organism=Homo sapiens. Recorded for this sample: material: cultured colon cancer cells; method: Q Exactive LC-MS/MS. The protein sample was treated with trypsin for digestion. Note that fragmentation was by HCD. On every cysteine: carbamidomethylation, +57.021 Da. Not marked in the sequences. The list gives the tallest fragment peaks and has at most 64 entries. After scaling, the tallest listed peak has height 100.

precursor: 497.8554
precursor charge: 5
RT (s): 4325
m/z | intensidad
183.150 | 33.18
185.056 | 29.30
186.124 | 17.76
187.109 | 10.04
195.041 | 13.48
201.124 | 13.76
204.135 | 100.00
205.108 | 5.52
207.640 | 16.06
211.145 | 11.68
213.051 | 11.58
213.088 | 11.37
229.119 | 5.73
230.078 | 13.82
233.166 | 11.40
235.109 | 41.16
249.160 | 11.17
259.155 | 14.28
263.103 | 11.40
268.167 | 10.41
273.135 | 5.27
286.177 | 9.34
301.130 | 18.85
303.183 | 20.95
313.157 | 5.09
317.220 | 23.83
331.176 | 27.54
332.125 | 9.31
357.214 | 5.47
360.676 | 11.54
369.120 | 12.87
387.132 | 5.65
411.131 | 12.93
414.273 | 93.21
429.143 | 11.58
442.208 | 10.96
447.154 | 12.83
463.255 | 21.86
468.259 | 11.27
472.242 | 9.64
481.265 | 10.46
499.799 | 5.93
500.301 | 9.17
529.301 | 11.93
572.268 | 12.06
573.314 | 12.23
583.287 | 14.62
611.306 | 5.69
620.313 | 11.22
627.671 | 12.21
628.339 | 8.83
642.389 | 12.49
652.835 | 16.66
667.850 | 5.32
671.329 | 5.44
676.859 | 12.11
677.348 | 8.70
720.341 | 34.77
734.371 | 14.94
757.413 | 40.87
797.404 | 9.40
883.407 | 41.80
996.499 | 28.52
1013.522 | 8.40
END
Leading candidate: DNDFIYHDRVPDLKDLDPIGK, probability 99%
Mods: none
Formula: C111H169N29O36
Monoisotopic mass: 2484.2285 Da
Error: +4.9 ppm
Matched intensity: 39%
Bond coverage: 10 of 20
Protein match: Programmed cell death 6-interacting protein (PDCD6IP, Q8WUM4)
Location: 314-334
Protein's organism: Homo sapiens
Precursor neutral mass: 2484.241 Da
Stretches of unproven order: D1-N2, D3-I5, H7-D12, L13-K14, G20-K21
Assigned peaks:
186.12: y2-H2O+
187.11: y2-NH3+
204.14: y2+
207.64: y4++
213.05: b2-NH3+
230.08: b2+
268.17: internal-PIG
317.22: y3+
357.21: internal-DLK
414.27: y4+
468.26: internal-DRVP
472.24: internal-DLKD
499.80: y9++
529.30: y5+
573.31: y15+++
627.67: y16+++
642.39: y6+
757.41: y7+